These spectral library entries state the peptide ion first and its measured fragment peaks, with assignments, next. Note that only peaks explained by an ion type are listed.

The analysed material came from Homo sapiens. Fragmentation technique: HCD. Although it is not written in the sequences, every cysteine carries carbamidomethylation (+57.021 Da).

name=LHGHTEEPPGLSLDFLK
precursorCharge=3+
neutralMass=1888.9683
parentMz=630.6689
m/z;intensità %;assegnazione
110.07;5.00;H immonium
120.08;5.65;F immonium
129.10;4.96;y1-18
130.09;5.22;y1-17
147.11;11.25;y1
195.09;5.55;int(HG)
227.10;7.36;int(EP)
251.15;15.94;b2
260.20;5.26;y2
316.15;8.08;int(SLD)
329.16;5.88;b6-18^2+
338.17;13.72;b6^2+
393.68;6.59;b7-18^2+
402.69;23.88;b7^2+
407.27;12.96;y3
442.21;15.27;b8-18^2+
445.23;9.30;b4
451.22;46.56;b8^2+
495.29;30.20;y9^2+
528.26;10.33;b10^2+
543.82;100.00;y10^2+
583.32;7.60;int(PGLSLD)
635.38;8.11;y5
657.31;5.74;b6-18
675.32;15.66;b6
722.41;32.59;y6
776.38;10.49;a7
786.36;14.62;b7-18
804.37;50.44;b7
835.50;7.92;y7
892.52;31.13;y8
989.57;78.71;y9
1055.49;6.27;b10
1086.63;15.86;y10
Certainty: firm, 99%